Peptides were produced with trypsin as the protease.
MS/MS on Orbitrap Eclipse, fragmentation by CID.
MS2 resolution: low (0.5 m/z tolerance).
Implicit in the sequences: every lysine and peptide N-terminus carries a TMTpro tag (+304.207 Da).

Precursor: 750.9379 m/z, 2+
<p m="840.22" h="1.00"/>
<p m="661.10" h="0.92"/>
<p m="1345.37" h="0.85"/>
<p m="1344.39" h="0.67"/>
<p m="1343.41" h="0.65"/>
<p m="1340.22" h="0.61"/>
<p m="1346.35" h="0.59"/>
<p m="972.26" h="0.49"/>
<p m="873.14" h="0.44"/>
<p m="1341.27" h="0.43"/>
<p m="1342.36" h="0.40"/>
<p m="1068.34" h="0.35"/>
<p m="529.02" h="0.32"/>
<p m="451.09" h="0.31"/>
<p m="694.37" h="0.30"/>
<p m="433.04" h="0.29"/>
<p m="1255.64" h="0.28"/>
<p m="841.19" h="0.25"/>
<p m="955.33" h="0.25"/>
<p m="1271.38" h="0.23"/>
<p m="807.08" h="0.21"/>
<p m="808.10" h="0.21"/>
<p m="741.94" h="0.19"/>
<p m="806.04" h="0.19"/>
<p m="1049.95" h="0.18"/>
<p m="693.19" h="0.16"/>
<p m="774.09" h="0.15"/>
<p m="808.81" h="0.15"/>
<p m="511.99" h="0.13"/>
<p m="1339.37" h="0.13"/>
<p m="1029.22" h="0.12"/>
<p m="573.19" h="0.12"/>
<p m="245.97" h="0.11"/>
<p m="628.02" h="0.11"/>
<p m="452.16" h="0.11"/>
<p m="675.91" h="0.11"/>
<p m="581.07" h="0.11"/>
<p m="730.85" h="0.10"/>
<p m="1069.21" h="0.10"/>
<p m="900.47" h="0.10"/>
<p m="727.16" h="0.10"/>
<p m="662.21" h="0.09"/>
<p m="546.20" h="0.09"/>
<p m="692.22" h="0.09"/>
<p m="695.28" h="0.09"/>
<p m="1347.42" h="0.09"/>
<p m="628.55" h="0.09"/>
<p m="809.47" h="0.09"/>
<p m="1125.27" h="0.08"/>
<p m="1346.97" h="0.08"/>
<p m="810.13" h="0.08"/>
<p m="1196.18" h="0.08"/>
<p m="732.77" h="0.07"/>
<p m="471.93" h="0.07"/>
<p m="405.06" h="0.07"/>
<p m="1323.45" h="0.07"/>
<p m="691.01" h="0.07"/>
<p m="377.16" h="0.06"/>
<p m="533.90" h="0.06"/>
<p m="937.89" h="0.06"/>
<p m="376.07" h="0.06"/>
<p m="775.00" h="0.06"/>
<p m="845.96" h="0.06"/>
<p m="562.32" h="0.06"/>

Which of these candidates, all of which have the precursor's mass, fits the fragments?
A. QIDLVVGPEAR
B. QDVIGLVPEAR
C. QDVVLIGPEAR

A

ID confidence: very strong
Interpreted peaks: 245.97 [y2] | 405.06 [a1] | 433.04 [b1] | 471.93 [y4] | 511.99 [y5-NH3] | 529.02 [y5] | 546.20 [b2] | 628.02 [y6] | 661.10 [b3] | 662.21 [b3 13C] | 727.16 [y7] | 741.94 [p-H2O++] | 774.09 [b4] | 775.00 [b4 13C] | 840.22 [y8] | 841.19 [y8 13C] | 955.33 [y9 or b6-NH3] | 972.26 [b6] | 1068.34 [y10] | 1069.21 [y10 13C]